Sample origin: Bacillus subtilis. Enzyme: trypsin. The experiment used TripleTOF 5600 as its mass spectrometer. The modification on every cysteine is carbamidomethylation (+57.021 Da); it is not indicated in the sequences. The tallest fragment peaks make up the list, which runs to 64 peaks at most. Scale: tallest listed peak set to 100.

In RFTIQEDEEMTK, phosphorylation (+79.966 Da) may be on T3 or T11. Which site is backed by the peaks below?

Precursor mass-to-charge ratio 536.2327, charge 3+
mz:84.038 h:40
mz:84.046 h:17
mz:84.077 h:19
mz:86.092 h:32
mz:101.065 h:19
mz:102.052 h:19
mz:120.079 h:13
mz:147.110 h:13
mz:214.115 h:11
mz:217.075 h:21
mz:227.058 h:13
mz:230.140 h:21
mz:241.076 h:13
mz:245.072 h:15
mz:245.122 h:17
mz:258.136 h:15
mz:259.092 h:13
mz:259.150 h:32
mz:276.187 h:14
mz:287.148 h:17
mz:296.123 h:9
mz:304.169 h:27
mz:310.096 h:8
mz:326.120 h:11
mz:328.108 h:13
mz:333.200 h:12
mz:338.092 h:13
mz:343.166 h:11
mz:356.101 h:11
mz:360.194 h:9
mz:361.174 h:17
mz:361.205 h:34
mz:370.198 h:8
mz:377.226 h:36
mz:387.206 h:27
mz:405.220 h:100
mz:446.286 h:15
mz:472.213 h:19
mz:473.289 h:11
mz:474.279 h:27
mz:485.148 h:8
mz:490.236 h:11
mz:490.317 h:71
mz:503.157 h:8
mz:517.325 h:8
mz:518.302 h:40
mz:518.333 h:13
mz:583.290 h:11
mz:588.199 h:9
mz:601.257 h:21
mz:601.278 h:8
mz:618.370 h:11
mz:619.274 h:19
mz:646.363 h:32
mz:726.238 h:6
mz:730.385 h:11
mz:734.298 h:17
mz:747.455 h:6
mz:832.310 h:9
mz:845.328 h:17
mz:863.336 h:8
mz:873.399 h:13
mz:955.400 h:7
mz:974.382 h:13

Putting the modification on T11 matches b3 at 405.220, b4 at 518.302 and b5 at 646.363; putting it on T3 does not. The peptide is RFTIQEDEEMT[+79.9663]K; the site is T11.

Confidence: 99%
Fragment annotation: 120.079 = immonium F; 276.187 = a2; 287.148 = b2-NH3; 377.226 = a3; 405.220 = b3; 490.236 = y4-H3PO4; 490.317 = a4; 518.302 = b4; 588.199 = y4; 618.370 = a5; 619.274 = y5-H3PO4; 646.363 = b5; 734.298 = y6-H3PO4; 863.336 = y7-H3PO4; 873.399 = b7-NH3